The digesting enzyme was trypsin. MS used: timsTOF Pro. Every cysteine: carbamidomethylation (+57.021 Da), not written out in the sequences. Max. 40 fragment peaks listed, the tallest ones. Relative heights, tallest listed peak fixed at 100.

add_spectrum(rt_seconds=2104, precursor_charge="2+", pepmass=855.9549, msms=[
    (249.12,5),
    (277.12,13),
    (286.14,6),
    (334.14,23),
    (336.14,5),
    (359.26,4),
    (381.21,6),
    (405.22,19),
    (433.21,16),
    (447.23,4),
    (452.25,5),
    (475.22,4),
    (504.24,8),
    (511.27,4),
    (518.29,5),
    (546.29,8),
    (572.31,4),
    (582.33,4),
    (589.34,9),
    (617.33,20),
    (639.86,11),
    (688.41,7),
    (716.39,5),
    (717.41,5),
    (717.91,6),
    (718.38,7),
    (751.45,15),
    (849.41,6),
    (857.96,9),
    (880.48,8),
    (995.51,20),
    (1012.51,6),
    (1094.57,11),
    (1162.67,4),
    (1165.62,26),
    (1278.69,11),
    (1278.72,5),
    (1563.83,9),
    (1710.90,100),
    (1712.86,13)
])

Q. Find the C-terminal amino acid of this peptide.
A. Lysine, i.e. K.

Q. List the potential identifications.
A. FEGVLAVDEPSHAVIK
P(correct): 99%

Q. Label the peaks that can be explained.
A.
a2+ 249.12
b2+ 277.12
b3+ 334.14
y3+ 359.26
b4+ 433.21
a5+ 518.29
b5+ 546.29
a6+ 589.34
b6+ 617.33
y12++ 639.86
b7+ 716.39
y14++ 717.91
y7+ 751.45
y8+ 880.48
y9+ 995.51
y10+ 1094.57
y11+ 1165.62
y12+ 1278.69
y15+ 1563.83
p+ 1710.90

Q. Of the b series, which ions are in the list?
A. b2, b3, b4, b5, b6 and b7.

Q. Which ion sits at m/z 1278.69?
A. You are looking at y12+ at m/z 1278.69, which corresponds to the last 12 residues (LAVDEPSHAVIK), charge 1+.

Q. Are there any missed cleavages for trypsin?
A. None.

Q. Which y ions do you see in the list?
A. y3, y7, y8, y9, y10, y11, y12, y14 and y15.